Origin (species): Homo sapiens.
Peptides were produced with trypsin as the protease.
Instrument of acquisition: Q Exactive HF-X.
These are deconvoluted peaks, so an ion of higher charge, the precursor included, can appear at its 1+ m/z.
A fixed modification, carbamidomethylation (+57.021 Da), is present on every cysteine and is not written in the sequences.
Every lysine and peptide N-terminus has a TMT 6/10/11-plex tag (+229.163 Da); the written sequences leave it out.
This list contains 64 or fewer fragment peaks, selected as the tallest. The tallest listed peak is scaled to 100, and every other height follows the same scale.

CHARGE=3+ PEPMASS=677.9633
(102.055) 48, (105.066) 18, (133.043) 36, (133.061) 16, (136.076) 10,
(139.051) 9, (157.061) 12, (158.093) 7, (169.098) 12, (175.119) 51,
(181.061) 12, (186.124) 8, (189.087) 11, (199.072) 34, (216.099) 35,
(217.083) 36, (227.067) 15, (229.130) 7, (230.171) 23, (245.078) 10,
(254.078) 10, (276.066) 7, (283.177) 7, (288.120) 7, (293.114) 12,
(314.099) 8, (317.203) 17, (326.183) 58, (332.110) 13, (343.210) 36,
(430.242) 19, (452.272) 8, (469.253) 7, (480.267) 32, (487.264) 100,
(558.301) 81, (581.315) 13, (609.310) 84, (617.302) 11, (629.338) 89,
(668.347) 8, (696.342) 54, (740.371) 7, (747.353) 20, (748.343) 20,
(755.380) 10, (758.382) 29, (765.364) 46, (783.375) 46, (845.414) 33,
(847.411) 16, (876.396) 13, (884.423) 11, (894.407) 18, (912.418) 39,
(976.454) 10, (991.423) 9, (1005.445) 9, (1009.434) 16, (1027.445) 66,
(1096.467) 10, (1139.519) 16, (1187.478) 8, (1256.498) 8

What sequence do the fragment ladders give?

With a charge of 3+, the precursor at m/z 677.9633 amounts to 2030.868 Da as a neutral molecule.

y-ion series, C-terminus onward, starting at 19.018 (water plus a proton):
y1 175.119: +156.101 = R
y3 343.210: +168.091 = possibly A + P
y4 430.242: +87.032 = S
y5 487.264: +57.022 = G
y6 558.301: +71.037 = A
y7 629.338: +71.037 = A
y8 758.382: +129.044 = E
y9 845.414: +87.032 = S
y10 1005.445: +160.031 = C(+57.02)
Final y -> MH+: 1026.43 = a stretch of undetermined residues

Beginning at a proton (1.007), read the b ions from the N-terminus:
b1 317.203: +316.196 = S with the terminal +229.16
b2 480.267: +163.064 = Y
b3 609.310: +129.043 = E
b4 696.342: +87.032 = S
b5 783.375: +87.033 = S
b6 912.418: +129.043 = E
b7 1027.445: +115.027 = D
b8 1187.478: +160.033 = C(+57.02)

The steps fix SYESSEDCSEAAGS{168.091}R, where a mass stands for residues that they leave open.

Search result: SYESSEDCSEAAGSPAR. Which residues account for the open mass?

168.091: PA, 168.090 by calculation
The whole peptide comes to 2030.869 Da, against 2030.868 measured.

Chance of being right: 99%
Annotation: immonium E 102.055 | immonium C(cam) 133.043 | immonium Y 136.076 | y1-17 158.093 | int(PA) 169.098 | y1 175.119 | int(ES-28) 189.087 | int(ES-18) 199.072 | int(AGS) 216.099 | int(ES) 217.083 | int(ED-18) 227.067 | y2-17 229.130 | intact tag 230.171 | int(ED) 245.078 | int(DC) 276.066 | int(SEA) 288.120 | int(YE) 293.114 | int(SED-18) 314.099 | b1 317.203 | y3-17 326.183 | int(SED) 332.110 | y3 343.210 | y4 430.242 | a2 452.272 | y5-18 469.253 | b2 480.267 | y5 487.264 | y6 558.301 | a3 581.315 | b3 609.310 | y7 629.338 | a4 668.347 | b4 696.342 | y8-18 740.371 | a5 755.380 | y8 758.382 | b5-18 765.364 | b5 783.375 | y9 845.414 | a6 884.423 | b6-18 894.407 | b6 912.418 | y10 1005.445 | b7-18 1009.434 | b7 1027.445 | b8 1187.478 | b9-18 1256.498